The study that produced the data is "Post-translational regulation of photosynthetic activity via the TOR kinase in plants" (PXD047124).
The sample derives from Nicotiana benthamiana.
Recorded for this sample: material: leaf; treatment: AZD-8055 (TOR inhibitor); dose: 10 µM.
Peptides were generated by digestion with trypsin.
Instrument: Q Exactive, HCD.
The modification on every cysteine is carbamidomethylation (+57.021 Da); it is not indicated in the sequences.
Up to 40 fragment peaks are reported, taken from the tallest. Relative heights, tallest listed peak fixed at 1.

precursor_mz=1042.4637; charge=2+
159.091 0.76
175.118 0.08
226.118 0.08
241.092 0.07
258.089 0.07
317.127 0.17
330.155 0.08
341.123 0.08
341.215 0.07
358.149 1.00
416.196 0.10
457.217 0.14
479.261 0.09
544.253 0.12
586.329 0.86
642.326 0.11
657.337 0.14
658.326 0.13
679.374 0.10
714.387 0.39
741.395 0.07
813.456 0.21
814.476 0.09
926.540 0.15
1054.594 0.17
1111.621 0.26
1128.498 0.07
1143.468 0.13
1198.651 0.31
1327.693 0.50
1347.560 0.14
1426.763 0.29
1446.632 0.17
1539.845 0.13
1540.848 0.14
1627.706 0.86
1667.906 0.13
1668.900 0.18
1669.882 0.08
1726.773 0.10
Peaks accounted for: y9 1128.498, y13 1627.706, y14 +V 1726.773, b3 +NGW 358.149, b4 +V 457.217, b3-NH3 341.123, a3 330.155, W immonium 159.091
Top hit: NGWVPCLEFETEHGFVY
Probability correct: 60%
Observed mass: 2082.913 Da